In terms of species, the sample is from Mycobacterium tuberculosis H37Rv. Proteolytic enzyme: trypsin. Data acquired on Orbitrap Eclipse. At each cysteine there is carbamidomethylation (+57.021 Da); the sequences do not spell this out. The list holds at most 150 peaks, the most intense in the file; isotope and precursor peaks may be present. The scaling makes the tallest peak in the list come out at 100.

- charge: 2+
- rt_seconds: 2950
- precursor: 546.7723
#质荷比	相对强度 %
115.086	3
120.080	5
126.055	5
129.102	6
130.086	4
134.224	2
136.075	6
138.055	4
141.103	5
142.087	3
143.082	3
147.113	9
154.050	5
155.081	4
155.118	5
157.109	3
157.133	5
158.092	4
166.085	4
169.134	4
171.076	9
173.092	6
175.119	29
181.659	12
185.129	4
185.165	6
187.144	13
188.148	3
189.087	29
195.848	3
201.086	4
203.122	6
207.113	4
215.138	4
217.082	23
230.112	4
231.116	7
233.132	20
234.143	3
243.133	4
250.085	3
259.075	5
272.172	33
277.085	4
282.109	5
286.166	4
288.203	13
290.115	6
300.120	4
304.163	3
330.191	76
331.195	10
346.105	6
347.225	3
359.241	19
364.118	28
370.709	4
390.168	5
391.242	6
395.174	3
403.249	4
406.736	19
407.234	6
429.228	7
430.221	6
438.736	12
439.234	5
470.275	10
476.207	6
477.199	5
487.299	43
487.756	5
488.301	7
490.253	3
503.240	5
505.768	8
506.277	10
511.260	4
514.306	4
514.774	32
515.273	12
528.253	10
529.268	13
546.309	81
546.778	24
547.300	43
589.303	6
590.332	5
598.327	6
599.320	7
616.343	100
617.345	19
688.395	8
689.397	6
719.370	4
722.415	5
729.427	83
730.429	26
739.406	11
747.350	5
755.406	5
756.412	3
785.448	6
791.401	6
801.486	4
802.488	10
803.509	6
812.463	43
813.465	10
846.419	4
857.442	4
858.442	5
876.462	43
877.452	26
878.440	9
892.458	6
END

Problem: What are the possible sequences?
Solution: SEM(ox)IEQALR (0.99)

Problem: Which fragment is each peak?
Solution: 157.109 (y_1-H2O) | 157.133 (AL-CO internal) | 158.092 (y_1-NH3) | 175.119 (y_1) | 185.129 (AL internal) | 189.087 (a_2) | 215.138 (IE-CO internal) | 217.082 (b_2) | 243.133 (IE internal) | 259.075 (EM(ox)-H2O internal) | 277.085 (EM(ox) internal) | 288.203 (y_2) | 300.120 (b_3-CH4SO) | 346.105 (b_3-H2O) | 359.241 (y_3) | 364.118 (b_3) | 390.168 (EM(ox)I internal) | 406.736 (y_7-CH4SO++) | 407.234 (y_7-CH4SO++ iso1) | 430.221 (y_7-NH3++) | 438.736 (y_7++) | 439.234 (y_7++ iso1) | 470.275 (y_4-NH3) | 477.199 (b_4) | 487.299 (y_4) | 488.301 (y_4 iso1) | 514.774 (precursor-CH4SO++) | 515.273 (precursor-CH4SO++ iso1) | 598.327 (y_5-H2O) | 599.320 (y_5-NH3) | 616.343 (y_5) | 617.345 (y_5 iso1) | 729.427 (y_6) | 730.429 (y_6 iso1) | 812.463 (y_7-CH4SO) | 813.465 (y_7-CH4SO iso1) | 876.462 (y_7)